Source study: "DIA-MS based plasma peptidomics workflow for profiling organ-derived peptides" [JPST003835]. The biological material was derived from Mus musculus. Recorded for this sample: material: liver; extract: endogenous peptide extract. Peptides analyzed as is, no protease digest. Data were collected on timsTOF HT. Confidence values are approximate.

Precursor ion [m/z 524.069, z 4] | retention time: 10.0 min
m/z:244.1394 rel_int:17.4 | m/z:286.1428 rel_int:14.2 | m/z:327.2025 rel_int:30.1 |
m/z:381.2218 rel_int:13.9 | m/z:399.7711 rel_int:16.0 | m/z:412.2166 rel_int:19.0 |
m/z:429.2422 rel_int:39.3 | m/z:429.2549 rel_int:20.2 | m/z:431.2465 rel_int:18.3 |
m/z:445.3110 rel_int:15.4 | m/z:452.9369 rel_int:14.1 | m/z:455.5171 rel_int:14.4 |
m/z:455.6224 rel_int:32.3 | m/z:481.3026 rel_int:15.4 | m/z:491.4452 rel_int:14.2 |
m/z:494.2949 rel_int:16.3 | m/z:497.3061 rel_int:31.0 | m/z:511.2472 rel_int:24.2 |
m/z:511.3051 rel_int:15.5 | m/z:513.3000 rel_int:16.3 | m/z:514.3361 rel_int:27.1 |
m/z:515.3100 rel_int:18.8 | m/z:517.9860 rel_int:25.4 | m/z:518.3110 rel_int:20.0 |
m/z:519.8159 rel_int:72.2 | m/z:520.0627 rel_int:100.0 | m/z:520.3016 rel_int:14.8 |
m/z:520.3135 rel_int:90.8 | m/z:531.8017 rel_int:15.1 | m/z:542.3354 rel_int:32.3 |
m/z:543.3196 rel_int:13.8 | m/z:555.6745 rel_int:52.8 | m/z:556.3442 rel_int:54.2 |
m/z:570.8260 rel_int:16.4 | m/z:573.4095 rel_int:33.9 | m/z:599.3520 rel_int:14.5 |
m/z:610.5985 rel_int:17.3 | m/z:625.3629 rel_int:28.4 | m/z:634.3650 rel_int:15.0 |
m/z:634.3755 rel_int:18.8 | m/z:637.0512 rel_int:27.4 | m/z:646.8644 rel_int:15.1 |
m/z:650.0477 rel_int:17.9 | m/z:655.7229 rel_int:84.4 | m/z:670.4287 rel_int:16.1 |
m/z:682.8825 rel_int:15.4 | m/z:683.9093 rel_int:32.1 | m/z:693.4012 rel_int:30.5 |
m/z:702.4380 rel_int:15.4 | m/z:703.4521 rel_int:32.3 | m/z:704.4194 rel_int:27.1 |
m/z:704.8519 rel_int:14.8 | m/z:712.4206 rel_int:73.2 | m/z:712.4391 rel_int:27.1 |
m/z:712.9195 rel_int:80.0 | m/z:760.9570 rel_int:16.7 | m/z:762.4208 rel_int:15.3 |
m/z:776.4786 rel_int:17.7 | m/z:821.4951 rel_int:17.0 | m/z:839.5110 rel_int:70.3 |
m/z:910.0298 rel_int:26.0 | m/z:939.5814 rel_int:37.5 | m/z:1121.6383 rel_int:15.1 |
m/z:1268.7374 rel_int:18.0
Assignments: {"327.20": "b6-NH3++", "412.22": "b4-NH3", "429.24": "b4", "514.34": "a5", "517.99": "y14+++", "519.82": "precursor-NH3++++", "520.06": "precursor-NH3++++ M+1", "520.31": "precursor-NH3++++ M+2", "542.34": "b5", "555.67": "y15+++", "573.41": "y5", "625.36": "y11-H2O++", "634.38": "y11++", "655.72": "y18+++", "670.43": "b6", "683.91": "y12++", "712.42": "y13++", "712.92": "y13++ M+1", "776.48": "y14++", "821.50": "y7-H2O", "839.51": "y7"}
Hits:
- KGKDIKGVSEIVHEGKKIK: 0.99
Modified residues: none
Elemental formula: C93H165N27O27
Bond coverage: 8 of 18
Measured neutral mass: 2092.247 Da